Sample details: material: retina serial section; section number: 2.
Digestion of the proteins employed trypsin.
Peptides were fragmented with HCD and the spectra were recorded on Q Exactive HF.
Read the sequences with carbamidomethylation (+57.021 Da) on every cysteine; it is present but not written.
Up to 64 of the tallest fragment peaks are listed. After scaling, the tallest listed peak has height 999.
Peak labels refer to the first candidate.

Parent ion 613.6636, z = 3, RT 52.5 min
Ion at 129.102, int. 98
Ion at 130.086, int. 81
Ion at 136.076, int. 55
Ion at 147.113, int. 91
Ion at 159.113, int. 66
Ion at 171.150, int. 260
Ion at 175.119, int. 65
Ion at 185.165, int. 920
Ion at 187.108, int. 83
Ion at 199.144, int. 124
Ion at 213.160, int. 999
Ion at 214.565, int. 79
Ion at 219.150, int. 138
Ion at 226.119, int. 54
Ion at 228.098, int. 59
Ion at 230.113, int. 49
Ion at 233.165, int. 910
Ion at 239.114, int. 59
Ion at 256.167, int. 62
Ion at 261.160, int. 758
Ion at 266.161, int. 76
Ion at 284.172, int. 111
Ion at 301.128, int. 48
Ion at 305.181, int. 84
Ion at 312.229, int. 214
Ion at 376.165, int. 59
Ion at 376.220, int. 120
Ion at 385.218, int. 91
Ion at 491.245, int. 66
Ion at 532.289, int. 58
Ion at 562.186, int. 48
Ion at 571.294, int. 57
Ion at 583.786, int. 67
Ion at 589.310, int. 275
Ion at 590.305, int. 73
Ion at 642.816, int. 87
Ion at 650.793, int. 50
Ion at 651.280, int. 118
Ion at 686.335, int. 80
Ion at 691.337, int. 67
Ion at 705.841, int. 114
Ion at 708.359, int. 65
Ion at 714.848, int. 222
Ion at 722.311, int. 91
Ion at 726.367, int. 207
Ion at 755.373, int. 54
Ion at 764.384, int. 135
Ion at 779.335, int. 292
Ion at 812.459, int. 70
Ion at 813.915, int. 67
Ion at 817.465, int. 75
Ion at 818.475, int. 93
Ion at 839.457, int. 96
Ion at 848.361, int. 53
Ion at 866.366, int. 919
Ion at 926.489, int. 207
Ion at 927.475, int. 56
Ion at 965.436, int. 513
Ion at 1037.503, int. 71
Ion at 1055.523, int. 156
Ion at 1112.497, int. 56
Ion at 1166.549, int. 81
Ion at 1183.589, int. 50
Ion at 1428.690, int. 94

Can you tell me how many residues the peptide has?
The peptide has 17 residues.

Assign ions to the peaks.
- 147.113: y1
- 284.172: y2
- 385.218: y3
- 532.289: y4
- 589.310: y5
- 726.367: y6
- 839.457: y7
- 926.489: y8
- 1055.523: y9
- 1183.589: y10
- 642.816: y11^2
- 686.335: y12^2
- 1428.690: y13
- 714.848: y13^2
- 764.384: y14^2
- 813.915: y15^2
- 213.160: b2
- 312.229: b3
- 129.102: y1-18
- 130.086: y1-17
- 266.161: y2-18
- 571.294: y5-18
- 708.359: y6-18
- 1166.549: y10-17
- 583.786: y10-17^2
- 705.841: y13-18^2
- 755.373: y14-18^2
- 185.165: a2
- 171.150: internal VV-28
- 199.144: internal VV
- 230.113: internal TQ
- 239.114: internal TH
- 256.167: internal VVG

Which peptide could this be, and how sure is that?
VLVVGSTQESLHGFTHK
Estimated probability: 0.99
Looks chimeric with: LFVSGACDASAK (2+), giving b2 261.160, y3 305.181, y4 376.220, y5 491.245, y6 651.280, y7 722.311, y8 779.335, y9 866.366, y10 965.436